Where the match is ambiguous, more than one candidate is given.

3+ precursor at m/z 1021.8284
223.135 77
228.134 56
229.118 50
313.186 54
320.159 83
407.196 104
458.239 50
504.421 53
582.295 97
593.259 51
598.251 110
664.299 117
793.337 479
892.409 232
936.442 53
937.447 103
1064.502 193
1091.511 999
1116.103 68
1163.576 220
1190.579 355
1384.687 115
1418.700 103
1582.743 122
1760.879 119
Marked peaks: {"y3": 407.196, "y5": 593.259, "y6": 664.299, "y7": 793.337, "y8": 892.409, "y10": 1091.511, "y11": 1190.579, "y13": 1418.700, "b8": 936.442, "b9": 1064.502, "b10": 1163.576, "b10²⁺": 582.295, "b16²⁺": 937.447, "QV internal": 228.134, "EV internal": 229.118, "VYG internal": 320.159}
Best hit: MEGVKEVYQVYGVYDIVAQVEADAMEK (prob. 90%)
PTMs: none
Theoretical neutral mass: 3062.4617 Da
Precursor error: +0.6 ppm
Bonds covered: 11 of 26
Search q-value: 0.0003
Protein match: Putative transcriptional regulator, AsnC family (NVIE_029220, A0A060HPZ5)
Species: Nitrososphaera viennensis
Stretches of unproven order: M1-Y8, Y11-Y14, D15-I16, A18-Q19, D23-A24, M25-K27

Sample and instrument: The sample was sourced from Nitrososphaera viennensis EN76. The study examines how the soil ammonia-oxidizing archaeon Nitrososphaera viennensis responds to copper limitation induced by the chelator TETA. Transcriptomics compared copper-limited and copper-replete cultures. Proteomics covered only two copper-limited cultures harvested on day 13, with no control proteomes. The protease here was trypsin. What were the spectra measured on? Q Exactive Plus. Fragments with a clear isotope pattern were recalculated as singly charged ions.